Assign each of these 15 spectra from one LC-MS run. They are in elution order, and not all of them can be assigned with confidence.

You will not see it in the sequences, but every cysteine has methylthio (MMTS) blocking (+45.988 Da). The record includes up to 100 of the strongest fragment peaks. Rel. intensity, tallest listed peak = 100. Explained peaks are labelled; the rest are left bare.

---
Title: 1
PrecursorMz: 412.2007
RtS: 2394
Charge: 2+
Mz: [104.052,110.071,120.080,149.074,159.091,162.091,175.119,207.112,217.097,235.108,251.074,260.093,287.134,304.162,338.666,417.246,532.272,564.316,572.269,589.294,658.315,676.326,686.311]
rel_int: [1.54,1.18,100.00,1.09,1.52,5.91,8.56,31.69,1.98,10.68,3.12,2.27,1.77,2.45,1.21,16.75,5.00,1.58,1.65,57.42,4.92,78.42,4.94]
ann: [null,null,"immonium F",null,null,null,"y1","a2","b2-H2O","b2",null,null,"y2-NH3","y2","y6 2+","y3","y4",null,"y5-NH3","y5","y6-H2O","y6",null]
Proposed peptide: FSGDLER (confidence 99%)
Molecular formula: C35H54N10O13
Protein's organism: Heligmosomoides polygyrus

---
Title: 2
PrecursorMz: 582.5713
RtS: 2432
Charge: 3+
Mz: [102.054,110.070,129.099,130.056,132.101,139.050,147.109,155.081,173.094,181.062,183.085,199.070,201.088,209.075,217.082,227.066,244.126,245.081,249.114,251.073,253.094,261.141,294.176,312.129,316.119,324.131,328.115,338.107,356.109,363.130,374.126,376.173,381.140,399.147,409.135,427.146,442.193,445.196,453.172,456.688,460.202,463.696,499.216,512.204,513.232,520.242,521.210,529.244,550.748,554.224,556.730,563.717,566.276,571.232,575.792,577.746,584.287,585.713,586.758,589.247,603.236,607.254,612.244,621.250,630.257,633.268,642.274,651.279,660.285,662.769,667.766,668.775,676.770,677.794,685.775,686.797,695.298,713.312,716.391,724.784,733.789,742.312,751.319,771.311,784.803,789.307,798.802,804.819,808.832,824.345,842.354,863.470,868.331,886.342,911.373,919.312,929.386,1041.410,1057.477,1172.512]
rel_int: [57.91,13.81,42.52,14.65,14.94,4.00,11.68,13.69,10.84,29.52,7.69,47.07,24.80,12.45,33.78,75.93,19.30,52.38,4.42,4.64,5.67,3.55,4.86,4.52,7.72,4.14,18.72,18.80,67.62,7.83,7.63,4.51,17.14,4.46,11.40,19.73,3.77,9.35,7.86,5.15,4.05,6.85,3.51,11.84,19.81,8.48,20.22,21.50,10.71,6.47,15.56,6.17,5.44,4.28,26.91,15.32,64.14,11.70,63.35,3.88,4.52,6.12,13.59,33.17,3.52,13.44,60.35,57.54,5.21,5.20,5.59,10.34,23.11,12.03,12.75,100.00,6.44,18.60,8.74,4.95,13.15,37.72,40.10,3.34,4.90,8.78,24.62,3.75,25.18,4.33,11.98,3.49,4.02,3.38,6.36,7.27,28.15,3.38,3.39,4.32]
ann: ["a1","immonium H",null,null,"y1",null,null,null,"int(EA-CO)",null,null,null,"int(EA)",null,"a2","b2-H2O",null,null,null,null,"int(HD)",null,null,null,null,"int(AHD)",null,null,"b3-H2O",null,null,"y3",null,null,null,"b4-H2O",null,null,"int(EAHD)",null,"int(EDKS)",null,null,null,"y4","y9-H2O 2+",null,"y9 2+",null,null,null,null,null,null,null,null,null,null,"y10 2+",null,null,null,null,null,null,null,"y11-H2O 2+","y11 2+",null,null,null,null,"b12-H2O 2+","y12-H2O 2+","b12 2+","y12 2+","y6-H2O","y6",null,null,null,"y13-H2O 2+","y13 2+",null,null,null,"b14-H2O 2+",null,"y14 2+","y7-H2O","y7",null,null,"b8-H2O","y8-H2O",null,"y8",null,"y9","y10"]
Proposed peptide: EDEAEDKSEEAHDEL (confidence 99%)
Molecular formula: C69H104N18O35
Protein's organism: Heligmosomoides polygyrus

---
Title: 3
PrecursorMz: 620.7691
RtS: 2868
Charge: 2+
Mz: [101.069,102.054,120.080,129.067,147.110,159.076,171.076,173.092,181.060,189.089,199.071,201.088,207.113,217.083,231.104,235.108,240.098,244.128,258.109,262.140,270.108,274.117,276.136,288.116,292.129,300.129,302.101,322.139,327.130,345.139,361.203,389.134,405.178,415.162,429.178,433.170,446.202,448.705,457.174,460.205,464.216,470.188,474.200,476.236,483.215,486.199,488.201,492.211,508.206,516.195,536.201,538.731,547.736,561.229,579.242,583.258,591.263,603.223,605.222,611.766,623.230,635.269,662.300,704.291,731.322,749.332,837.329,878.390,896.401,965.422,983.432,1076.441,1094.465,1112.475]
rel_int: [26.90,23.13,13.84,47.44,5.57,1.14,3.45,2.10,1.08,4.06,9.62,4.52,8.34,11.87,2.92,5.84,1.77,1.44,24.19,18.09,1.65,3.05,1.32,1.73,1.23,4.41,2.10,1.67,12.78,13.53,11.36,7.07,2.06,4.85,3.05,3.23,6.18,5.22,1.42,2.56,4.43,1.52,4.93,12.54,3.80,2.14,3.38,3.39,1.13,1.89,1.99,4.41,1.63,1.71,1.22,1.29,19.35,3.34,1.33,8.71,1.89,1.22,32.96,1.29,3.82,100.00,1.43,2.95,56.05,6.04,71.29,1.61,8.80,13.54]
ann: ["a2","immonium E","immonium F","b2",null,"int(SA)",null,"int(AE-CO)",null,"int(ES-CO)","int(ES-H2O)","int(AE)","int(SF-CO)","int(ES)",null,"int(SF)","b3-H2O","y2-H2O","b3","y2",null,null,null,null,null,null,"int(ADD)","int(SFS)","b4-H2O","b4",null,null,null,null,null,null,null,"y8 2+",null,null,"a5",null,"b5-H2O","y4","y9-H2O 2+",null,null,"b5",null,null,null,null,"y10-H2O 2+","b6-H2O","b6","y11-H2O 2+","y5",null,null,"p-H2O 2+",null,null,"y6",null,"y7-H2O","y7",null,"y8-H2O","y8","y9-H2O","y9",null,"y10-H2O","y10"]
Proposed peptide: GAESFSADDVDK (confidence 99%)
Molecular formula: C51H77N13O23
Protein's organism: Heligmosomoides polygyrus

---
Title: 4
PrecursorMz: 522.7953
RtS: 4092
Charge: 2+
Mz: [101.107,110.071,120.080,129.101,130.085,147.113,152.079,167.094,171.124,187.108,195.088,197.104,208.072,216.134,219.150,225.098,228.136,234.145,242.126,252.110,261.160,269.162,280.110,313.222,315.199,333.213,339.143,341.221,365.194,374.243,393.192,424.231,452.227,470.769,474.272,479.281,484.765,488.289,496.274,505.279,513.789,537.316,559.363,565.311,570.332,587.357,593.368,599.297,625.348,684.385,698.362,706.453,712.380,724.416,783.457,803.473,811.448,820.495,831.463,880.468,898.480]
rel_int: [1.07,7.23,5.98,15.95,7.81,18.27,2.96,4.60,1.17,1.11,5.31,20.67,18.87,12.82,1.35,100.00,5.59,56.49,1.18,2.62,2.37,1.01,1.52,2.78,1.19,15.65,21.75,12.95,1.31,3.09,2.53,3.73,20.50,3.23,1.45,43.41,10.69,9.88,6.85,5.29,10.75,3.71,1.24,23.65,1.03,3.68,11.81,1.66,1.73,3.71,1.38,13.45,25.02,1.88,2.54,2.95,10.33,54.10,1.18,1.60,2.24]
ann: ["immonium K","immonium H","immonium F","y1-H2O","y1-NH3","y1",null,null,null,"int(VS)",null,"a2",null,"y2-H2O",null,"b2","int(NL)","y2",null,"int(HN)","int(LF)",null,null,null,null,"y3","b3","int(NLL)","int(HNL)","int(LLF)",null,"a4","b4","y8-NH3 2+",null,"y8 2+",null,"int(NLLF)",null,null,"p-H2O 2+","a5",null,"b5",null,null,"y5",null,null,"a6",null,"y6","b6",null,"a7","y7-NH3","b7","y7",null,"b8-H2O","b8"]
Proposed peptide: SHNLLFVSK (confidence 99%)
Molecular formula: C48H77N13O13
Protein's organism: Heligmosomoides polygyrus

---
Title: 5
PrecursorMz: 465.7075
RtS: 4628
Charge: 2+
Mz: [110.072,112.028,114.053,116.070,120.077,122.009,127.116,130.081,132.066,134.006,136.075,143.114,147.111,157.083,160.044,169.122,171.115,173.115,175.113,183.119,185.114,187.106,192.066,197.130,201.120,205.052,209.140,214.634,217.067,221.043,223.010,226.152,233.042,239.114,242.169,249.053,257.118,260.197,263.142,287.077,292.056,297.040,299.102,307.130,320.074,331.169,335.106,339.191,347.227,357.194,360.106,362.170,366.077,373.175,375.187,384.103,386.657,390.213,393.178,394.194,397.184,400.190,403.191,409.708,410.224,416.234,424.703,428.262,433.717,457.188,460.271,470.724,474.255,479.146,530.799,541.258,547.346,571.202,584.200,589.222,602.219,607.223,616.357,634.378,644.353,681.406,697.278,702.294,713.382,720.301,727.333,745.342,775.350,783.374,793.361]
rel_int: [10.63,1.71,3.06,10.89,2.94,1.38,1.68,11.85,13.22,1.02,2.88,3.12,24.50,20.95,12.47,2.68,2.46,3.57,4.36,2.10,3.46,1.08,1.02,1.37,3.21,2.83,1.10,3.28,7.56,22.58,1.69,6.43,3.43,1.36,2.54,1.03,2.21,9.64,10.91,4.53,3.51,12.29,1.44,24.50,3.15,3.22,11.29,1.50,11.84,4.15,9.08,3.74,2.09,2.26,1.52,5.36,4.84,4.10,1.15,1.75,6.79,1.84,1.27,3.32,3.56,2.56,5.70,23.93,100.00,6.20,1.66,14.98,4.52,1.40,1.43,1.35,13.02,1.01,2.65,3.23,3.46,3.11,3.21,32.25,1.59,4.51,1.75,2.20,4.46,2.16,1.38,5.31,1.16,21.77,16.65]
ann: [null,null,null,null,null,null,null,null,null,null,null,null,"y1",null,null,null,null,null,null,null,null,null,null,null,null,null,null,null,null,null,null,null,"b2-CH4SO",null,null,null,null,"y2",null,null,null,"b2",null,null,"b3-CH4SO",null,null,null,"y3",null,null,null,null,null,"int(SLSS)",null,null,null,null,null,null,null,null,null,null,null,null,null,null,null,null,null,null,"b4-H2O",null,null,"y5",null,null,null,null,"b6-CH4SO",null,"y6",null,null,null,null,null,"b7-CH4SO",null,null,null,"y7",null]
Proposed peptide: M[Oxidation]CSLSSLK (confidence 80%); else M[Oxidation]CSISSLK (confidence 20%)

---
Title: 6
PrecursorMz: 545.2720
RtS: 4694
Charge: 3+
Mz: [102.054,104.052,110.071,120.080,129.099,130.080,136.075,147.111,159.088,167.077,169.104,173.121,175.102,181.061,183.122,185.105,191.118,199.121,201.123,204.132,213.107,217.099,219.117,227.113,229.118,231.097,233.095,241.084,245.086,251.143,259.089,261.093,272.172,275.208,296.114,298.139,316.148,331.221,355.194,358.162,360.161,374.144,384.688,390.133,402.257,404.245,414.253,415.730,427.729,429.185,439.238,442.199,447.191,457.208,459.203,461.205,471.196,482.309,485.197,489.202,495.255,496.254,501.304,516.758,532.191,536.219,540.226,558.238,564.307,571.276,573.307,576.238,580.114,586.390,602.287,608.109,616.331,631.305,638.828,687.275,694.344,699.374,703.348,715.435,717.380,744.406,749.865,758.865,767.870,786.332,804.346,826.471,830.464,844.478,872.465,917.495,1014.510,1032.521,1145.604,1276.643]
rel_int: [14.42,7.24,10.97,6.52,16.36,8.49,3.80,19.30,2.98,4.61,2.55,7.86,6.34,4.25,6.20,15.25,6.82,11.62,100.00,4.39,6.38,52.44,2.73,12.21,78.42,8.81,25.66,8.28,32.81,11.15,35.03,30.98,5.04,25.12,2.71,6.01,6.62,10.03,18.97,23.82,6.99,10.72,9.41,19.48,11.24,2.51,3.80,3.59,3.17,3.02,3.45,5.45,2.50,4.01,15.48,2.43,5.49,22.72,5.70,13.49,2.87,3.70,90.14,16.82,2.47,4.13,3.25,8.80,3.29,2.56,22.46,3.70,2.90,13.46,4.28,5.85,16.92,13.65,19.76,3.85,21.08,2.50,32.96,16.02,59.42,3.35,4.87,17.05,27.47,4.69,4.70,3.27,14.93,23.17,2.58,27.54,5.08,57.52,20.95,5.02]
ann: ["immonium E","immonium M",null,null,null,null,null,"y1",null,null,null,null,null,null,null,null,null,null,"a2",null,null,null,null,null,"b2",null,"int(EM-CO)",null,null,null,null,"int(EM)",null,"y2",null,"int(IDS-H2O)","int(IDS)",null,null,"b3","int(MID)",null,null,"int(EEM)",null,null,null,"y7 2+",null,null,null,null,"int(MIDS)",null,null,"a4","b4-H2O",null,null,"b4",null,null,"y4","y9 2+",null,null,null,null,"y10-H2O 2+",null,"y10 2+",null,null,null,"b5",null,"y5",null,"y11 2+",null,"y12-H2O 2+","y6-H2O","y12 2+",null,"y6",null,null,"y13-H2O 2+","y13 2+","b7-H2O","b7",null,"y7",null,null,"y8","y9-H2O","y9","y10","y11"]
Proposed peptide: VEEMIDSITDPEKK (confidence 99%)
Molecular formula: C69H116N16O27S
Protein's organism: Heligmosomoides polygyrus

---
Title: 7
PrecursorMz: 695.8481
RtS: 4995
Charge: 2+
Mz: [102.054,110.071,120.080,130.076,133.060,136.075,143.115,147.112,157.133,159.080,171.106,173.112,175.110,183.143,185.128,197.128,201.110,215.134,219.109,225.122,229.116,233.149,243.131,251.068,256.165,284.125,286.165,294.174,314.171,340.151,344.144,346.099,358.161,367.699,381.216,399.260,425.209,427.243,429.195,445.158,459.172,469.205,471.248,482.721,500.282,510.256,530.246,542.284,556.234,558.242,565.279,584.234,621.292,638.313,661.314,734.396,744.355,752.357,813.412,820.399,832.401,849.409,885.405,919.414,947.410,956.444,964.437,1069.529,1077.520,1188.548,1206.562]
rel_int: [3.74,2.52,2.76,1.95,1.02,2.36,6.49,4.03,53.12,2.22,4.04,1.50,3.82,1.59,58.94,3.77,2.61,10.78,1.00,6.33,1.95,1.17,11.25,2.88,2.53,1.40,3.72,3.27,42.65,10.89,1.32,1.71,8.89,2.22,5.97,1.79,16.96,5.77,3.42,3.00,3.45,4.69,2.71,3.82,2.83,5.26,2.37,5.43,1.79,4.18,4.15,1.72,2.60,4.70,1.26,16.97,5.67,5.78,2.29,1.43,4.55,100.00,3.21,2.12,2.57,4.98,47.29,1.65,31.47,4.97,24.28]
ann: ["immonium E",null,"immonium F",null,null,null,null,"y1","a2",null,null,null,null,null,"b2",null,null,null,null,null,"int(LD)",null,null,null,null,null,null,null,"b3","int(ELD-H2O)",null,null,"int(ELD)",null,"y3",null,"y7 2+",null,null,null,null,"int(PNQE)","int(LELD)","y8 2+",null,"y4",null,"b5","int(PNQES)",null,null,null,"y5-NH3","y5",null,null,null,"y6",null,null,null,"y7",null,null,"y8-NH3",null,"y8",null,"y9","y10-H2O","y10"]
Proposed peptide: ALELDPNQESFK (confidence 99%)
Molecular formula: C61H95N15O22
Protein's organism: Heligmosomoides polygyrus

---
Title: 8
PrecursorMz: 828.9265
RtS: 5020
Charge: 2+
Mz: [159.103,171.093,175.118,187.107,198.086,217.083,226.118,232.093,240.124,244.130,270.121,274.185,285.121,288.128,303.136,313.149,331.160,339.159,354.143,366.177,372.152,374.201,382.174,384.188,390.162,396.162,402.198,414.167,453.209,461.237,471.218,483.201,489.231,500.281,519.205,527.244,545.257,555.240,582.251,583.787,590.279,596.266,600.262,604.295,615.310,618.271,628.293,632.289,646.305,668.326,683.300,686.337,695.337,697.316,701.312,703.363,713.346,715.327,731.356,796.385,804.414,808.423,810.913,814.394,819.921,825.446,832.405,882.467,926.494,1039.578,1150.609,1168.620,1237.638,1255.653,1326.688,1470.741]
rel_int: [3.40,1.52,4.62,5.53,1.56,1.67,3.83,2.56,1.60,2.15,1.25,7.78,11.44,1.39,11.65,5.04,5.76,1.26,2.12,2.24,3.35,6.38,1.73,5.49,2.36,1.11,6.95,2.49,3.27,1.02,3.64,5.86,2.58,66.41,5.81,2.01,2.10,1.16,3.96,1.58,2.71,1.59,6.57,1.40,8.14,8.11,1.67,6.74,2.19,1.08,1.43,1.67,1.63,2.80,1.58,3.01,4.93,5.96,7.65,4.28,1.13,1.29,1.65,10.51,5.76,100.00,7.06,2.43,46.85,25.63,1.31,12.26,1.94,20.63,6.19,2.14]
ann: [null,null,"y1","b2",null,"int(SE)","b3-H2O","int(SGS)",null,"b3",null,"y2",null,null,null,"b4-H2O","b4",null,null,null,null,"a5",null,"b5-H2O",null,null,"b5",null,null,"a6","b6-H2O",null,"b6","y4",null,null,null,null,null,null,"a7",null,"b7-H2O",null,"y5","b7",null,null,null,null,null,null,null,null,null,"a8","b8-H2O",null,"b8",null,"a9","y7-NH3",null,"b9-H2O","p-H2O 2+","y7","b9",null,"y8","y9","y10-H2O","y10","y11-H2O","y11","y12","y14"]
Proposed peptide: VSGSASELTPIDPEVR (confidence 99%)
Molecular formula: C70H117N19O27
Protein's organism: Heligmosomoides polygyrus

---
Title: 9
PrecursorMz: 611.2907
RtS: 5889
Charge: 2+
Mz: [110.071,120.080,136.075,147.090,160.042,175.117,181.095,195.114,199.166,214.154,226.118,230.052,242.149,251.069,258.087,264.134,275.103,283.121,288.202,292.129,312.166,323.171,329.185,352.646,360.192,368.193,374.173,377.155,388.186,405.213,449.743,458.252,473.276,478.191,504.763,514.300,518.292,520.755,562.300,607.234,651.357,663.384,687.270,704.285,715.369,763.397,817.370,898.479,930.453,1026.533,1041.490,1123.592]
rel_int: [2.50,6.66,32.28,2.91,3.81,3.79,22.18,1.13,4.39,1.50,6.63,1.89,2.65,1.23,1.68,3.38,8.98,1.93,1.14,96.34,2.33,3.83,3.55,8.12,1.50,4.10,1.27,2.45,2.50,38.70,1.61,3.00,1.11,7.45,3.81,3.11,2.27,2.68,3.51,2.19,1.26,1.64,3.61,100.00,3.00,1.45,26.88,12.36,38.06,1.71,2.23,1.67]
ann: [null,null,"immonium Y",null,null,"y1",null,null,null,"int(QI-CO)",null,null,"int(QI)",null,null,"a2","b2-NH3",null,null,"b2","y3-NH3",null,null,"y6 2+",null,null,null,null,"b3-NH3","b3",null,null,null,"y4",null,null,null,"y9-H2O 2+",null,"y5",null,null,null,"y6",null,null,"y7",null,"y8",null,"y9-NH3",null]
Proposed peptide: YQIIPECPGR (confidence 99%)
Molecular formula: C53H84N14O15S2
Protein's organism: Heligmosomoides polygyrus

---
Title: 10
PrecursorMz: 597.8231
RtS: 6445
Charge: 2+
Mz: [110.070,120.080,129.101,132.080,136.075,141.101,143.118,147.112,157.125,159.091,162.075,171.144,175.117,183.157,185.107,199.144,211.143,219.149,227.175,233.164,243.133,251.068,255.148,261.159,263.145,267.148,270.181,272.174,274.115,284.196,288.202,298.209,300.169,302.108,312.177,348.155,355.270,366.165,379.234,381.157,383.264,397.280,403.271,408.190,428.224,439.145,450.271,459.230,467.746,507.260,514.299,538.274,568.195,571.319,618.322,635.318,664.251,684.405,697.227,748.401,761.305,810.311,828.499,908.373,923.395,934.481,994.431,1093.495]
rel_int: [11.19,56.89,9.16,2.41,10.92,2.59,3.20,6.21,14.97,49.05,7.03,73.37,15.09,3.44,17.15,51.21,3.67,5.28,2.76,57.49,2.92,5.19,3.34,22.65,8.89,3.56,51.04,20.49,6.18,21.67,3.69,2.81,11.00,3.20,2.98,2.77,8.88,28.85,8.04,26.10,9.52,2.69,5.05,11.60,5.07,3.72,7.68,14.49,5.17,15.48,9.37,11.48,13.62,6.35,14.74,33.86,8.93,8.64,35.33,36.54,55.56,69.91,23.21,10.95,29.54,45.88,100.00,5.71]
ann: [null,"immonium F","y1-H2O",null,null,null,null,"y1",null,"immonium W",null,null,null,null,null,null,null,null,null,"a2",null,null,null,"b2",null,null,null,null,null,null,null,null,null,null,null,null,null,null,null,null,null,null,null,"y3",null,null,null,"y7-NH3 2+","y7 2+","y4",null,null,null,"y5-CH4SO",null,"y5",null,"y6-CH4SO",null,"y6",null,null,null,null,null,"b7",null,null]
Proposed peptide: FLWIQVM[Oxidation]NK (confidence 99%)
Molecular formula: C57H87N13O13S
Protein's organism: Heligmosomoides polygyrus

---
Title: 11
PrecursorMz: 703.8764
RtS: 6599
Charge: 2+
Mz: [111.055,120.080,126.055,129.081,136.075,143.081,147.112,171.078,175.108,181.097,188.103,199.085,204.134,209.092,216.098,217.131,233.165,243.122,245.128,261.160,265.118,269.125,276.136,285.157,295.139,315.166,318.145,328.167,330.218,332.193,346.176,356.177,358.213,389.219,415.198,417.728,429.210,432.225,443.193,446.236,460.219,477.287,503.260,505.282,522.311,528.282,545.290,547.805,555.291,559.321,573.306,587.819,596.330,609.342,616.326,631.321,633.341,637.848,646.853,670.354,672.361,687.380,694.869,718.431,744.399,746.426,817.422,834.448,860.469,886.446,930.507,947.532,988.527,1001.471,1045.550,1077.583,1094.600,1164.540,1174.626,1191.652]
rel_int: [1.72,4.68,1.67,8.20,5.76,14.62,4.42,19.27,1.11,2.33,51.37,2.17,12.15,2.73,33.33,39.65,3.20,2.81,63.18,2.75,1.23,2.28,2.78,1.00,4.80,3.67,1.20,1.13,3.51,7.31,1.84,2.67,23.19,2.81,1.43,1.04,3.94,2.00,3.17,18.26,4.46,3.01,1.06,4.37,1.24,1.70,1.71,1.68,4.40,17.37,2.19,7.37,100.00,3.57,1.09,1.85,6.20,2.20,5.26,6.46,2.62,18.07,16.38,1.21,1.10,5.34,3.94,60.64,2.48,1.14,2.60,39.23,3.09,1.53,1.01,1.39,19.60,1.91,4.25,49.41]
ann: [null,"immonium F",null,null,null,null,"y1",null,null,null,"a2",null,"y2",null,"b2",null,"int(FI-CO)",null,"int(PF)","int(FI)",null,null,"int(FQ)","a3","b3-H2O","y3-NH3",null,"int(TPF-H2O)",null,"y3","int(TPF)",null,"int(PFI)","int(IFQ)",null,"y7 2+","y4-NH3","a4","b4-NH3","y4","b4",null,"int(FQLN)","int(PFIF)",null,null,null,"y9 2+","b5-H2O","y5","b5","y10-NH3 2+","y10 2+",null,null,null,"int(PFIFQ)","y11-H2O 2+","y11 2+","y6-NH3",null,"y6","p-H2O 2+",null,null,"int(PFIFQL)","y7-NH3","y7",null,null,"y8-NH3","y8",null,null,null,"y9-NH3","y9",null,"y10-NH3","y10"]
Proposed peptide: NTPFIFQLNQGK (confidence 99%)
Molecular formula: C65H99N17O18
Protein's organism: Heligmosomoides polygyrus

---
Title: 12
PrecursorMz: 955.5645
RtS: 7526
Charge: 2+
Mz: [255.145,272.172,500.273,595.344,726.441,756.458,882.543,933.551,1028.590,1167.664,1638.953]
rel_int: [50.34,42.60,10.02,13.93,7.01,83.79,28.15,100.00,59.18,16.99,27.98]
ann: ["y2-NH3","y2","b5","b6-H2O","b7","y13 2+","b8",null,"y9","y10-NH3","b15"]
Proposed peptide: AVVETLLRPTQFGLIPR (confidence 90%)
Molecular formula: C88H148N24O23
Protein's organism: Heligmosomoides polygyrus

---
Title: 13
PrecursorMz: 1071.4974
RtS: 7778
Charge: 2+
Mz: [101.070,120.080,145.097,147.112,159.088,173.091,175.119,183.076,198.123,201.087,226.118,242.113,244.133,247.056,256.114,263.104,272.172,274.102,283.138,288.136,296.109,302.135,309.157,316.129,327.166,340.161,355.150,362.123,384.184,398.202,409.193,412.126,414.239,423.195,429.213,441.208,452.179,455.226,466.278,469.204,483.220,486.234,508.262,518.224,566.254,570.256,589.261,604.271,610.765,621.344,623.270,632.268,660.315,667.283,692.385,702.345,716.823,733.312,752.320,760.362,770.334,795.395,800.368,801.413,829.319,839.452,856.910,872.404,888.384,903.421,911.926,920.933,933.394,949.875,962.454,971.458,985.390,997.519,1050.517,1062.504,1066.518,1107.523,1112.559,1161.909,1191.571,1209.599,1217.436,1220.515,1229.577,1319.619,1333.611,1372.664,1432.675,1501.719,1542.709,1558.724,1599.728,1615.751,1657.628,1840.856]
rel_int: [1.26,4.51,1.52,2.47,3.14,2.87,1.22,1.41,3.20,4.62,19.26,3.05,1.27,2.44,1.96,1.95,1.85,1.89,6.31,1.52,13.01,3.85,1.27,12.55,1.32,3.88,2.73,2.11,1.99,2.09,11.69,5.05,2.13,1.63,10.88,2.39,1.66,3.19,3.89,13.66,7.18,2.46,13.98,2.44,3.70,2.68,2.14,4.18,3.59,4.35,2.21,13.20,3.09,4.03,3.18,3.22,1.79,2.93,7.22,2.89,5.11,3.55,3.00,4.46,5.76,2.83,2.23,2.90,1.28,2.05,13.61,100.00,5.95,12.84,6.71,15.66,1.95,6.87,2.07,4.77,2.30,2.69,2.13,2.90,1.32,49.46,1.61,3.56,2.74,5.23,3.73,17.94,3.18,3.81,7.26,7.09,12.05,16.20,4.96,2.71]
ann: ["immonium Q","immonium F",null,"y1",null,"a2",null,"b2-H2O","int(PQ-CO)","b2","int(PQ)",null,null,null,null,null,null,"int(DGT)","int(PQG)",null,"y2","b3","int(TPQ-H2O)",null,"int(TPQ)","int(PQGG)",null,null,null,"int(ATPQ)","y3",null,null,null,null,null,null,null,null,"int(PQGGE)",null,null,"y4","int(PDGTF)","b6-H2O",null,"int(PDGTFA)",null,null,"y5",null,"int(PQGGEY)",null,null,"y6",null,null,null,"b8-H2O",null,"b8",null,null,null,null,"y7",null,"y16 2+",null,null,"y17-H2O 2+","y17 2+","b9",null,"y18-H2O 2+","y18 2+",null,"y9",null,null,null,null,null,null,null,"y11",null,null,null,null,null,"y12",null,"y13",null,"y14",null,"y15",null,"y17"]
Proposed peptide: EATPQGGEYPDGTFAIVICK (confidence 99%)
Molecular formula: C94H144N22O31S2
Protein's organism: Heligmosomoides polygyrus

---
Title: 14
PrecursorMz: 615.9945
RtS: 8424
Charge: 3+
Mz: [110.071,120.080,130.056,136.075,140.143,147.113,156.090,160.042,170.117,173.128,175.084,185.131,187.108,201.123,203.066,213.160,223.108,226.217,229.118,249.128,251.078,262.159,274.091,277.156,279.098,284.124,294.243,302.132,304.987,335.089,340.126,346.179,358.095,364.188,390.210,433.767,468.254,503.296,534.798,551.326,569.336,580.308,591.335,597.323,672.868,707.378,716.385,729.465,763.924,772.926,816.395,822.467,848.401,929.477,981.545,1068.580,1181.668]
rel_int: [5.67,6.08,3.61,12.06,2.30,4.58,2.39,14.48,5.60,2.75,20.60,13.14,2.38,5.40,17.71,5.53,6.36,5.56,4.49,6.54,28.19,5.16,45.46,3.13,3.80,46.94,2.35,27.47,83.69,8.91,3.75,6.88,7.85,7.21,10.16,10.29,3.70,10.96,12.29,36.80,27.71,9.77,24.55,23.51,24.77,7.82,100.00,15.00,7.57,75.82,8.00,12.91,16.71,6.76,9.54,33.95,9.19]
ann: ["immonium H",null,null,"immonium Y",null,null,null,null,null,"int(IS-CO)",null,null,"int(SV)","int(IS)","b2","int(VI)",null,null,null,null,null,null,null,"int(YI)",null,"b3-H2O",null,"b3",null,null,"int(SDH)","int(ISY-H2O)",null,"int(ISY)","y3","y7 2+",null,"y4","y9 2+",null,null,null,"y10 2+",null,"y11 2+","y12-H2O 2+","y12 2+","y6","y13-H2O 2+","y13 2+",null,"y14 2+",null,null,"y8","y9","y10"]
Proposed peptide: DSVISYISDHILIQSR (confidence 99%)
Molecular formula: C81H132N22O27
Protein's organism: Heligmosomoides polygyrus

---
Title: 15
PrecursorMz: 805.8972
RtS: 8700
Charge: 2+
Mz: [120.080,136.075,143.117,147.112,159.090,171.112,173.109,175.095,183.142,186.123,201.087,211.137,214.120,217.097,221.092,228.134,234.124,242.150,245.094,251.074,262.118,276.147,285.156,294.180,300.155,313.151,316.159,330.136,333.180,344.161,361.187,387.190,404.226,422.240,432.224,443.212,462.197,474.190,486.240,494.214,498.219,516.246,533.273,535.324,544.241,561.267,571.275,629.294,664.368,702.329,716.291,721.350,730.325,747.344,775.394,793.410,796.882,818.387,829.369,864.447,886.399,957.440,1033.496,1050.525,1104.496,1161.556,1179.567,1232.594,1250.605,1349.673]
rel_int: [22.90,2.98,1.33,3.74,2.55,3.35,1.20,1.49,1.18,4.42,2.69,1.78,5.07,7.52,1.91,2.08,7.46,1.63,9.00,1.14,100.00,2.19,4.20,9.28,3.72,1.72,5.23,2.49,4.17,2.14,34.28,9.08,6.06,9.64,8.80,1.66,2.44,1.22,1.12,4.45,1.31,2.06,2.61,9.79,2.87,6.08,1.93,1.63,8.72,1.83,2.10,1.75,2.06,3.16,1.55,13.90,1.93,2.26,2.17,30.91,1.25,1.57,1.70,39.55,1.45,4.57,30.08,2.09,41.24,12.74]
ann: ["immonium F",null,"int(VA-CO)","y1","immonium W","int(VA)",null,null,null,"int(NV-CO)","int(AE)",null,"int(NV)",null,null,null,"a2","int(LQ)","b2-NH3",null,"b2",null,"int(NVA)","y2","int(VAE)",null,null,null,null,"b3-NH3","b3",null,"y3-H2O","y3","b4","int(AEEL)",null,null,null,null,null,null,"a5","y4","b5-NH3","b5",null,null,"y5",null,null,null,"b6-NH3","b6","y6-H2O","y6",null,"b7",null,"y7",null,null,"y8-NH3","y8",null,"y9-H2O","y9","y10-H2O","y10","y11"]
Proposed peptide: FNVAEWAEELQFK (confidence 99%)
Molecular formula: C76H107N17O22
Protein's organism: Heligmosomoides polygyrus

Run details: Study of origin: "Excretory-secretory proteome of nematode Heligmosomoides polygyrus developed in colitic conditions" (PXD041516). Taxonomy: Heligmosomoides polygyrus bakeri. The study compares the excretory-secretory proteins of Heligmosomoides polygyrus bakeri fourth-stage larvae, males and females, that developed in mice with dextran sulphate sodium-induced colitis or in untreated control mice. Larvae were collected six days after infection, cultured by sex, and their secreted proteins identified by LC-MS/MS. Sample conditions: material: excretory-secretory products; time: L4 stage (6 days post infection). The sample was digested using trypsin. Analysis was carried out on LTQ Orbitrap Elite.